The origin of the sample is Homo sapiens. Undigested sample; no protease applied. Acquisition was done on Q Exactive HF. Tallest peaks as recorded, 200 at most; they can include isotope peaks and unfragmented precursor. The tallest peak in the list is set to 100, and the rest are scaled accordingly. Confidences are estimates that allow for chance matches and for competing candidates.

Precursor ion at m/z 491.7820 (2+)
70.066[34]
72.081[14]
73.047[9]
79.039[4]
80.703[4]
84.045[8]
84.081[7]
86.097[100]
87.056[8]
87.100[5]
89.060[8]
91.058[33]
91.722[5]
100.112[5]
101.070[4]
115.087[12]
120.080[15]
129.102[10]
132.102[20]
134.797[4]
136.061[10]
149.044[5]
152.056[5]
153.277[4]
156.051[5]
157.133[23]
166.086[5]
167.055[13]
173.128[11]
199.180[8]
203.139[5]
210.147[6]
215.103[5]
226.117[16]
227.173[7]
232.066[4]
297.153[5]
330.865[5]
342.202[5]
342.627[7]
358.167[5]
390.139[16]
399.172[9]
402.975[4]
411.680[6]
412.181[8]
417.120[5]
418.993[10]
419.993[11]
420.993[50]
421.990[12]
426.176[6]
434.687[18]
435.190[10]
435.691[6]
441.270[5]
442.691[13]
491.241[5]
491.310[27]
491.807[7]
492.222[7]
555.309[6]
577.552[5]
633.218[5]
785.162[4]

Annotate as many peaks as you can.
y1 = 132.102, y2 = 203.139, b2 = 227.173, b3 = 342.202, b4 = 441.270, b5 = 555.309, a2 = 199.180, int(PQA) = 297.153, P immonium = 70.066, V immonium = 72.081, Q-17 immonium = 84.045, L/I immonium = 86.097, N immonium = 87.056, Q immonium = 101.070, L/I immonium+i = 87.100

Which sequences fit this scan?
ILDVNPQAL
Estimated confidence: 98%

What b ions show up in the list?
b2, b3, b4 and b5.

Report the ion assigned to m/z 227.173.
m/z 227.173 represents b2, namely the first 2 residues (IL), charge 1+.

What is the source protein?
Protein PALS2 (PALS2, Q9NZW5), residues 433 to 441.